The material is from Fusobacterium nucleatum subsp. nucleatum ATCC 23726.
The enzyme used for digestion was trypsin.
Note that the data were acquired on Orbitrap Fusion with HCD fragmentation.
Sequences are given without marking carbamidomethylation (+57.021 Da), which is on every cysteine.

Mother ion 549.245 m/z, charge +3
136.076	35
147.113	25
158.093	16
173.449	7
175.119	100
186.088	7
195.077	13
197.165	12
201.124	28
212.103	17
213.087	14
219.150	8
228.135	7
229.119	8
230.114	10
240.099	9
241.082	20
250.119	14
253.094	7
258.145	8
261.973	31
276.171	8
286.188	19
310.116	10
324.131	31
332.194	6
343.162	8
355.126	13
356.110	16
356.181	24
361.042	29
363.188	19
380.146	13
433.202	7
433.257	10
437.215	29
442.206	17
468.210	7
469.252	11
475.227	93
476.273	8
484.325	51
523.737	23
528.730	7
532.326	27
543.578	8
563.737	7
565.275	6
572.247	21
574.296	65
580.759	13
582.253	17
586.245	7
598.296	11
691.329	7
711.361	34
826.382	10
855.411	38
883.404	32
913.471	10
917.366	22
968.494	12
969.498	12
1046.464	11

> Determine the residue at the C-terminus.
It is arginine (R).

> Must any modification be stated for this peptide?
None to report.

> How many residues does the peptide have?
14 amino acid residues.

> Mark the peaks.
{"imm(Y)": 136.076, "y1-NH3": 158.093, "y1": 175.119, "internal-DL-CO": 201.124, "internal-LN": 228.135, "internal-DL": 229.119, "a2": 230.114, "b2-H2O": 240.099, "b2-NH3": 241.082, "internal-DH": 253.094, "internal-GDH": 310.116, "internal-DLN": 343.162, "b3-H2O": 355.126, "b3-NH3": 356.110, "y6^2+": 356.181, "y8-H2O^2+": 433.202, "y8^2+": 442.206, "b4-H2O": 468.210, "y4": 475.227, "y9^2+": 523.737, "y10-NH3^2+": 572.247, "y5": 574.296, "y10^2+": 580.759, "b5-H2O": 582.253, "y6": 711.361, "y7": 826.382, "y8": 883.404, "b8-H2O": 917.366, "y9": 1046.464}

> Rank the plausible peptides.
QEDLNYGDHVGNER, 0.99

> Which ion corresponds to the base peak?
The signal at m/z 175.119 corresponds to y1, namely the last residue (R), charge 1+.

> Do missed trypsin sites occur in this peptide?
Zero missed sites.

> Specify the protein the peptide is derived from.
Acyl-CoA thioester hydrolase, YbgC/YbaW family (HMPREF0397_0978, D5RCP3), residues 10 to 23.